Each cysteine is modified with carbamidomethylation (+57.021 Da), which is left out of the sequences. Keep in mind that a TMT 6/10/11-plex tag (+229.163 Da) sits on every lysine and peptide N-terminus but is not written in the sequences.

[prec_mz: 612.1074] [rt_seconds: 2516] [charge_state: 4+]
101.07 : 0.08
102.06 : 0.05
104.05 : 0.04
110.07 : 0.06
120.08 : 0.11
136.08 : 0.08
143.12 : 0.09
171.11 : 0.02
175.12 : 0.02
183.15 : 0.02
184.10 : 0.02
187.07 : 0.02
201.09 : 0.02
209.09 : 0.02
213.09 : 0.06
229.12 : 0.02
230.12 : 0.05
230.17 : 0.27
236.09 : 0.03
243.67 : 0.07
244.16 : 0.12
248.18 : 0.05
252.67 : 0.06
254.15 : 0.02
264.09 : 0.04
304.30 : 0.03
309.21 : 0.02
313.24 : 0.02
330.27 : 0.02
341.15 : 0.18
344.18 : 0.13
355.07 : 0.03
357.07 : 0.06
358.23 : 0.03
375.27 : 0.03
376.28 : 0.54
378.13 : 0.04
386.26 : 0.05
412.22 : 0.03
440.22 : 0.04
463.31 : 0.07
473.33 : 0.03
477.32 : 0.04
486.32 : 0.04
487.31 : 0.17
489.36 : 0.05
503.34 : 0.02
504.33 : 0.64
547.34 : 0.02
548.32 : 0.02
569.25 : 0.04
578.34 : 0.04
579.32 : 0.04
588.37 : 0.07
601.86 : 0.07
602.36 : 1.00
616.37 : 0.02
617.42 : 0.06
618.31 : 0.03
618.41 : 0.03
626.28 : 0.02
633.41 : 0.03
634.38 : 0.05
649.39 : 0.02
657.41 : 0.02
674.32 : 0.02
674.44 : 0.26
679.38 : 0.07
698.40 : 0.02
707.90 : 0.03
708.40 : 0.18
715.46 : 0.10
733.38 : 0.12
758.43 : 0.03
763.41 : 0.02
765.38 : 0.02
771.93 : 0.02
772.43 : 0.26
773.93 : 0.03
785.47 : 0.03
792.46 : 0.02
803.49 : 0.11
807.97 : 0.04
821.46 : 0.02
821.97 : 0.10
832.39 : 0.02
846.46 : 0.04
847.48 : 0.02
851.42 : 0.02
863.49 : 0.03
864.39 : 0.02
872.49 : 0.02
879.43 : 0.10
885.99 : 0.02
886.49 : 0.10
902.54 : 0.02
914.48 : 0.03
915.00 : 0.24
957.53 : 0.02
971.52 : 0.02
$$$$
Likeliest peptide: GVTDMIKPDQVEGIQK
How sure: 0.99
PTMs: only the fixed ones; Chemical formula: C99[13C]12H188N23[15N]3O32S; Calculated mass: 2444.3917 Da; Share of listed intensity explained: 68%; Bond coverage: 12 of 15; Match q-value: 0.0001; Taxon: Rattus norvegicus
What each peak is: 101.07 = Q immonium, 102.06 = E immonium, 104.05 = M immonium, 143.12 = int. GI-28, 171.11 = int. GI, 187.07 = int. EG, 213.09 = int. PD, 229.12 = int. VE, 230.17 = intact tag, 244.16 = y2-17^2, 252.67 = y2^2, 309.21 = y3^2, 341.15 = int. PDQ, 376.28 = y1, 386.26 = b2, 440.22 = int. PDQV, 486.32 = y2-18, 487.31 = b3, 504.33 = y2, 569.25 = int. PDQVE, 602.36 = b7^2, 617.42 = y3, 626.28 = int. PDQVEG, 657.41 = y4-17, 674.44 = y4, 698.40 = int. KPDQ, 708.40 = b9^2, 733.38 = b5, 772.43 = b10^2, 803.49 = y5, 821.97 = b11^2, 846.46 = b6, 886.49 = b12^2, 915.00 = b13^2

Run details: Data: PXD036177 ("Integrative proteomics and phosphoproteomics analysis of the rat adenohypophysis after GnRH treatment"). Sample: Rattus norvegicus. Sample details: material: adenohypophysis; multiplexed conditions: negative control and GnRH (gonadorelin) treated. Protease: trypsin. Instrument = Q Exactive HF; fragmentation = HCD.